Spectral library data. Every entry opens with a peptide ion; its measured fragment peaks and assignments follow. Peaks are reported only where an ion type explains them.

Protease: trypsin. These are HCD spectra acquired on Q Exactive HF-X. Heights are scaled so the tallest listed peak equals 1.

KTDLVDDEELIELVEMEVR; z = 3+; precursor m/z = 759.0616
1400.6854 | 0.21 = b12
1271.6423 | 0.20 = b11
1158.5535 | 0.84 = b10
1004.5220 | 0.73 = y8
875.4749 | 0.58 = y7
762.3931 | 0.86 = y6
663.3201 | 1.00 = y5
534.2804 | 0.40 = y4
403.2366 | 0.16 = y3
328.1910 | 0.23 = int DLV
274.1914 | 0.36 = y2
175.1216 | 0.57 = y1
173.0949 | 0.53 = b3(2+)
102.0568 | 0.17 = imm E
Confidence: 99%

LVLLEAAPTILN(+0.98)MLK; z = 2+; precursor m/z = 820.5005
1314.7456 | 0.20 = y12
1201.6639 | 0.41 = y11
1072.6196 | 0.58 = y10
1001.5810 | 0.49 = y9
930.5439 | 1.00 = y8
619.3555 | 0.17 = y5
506.2677 | 0.39 = y4
391.2403 | 0.49 = y3
374.2126 | 0.14 = y3-NH3
326.2478 | 0.66 = b3
314.1745 | 0.14 = int LEA
213.1624 | 0.98 = b2
185.1670 | 0.38 = a2
Confidence: 99%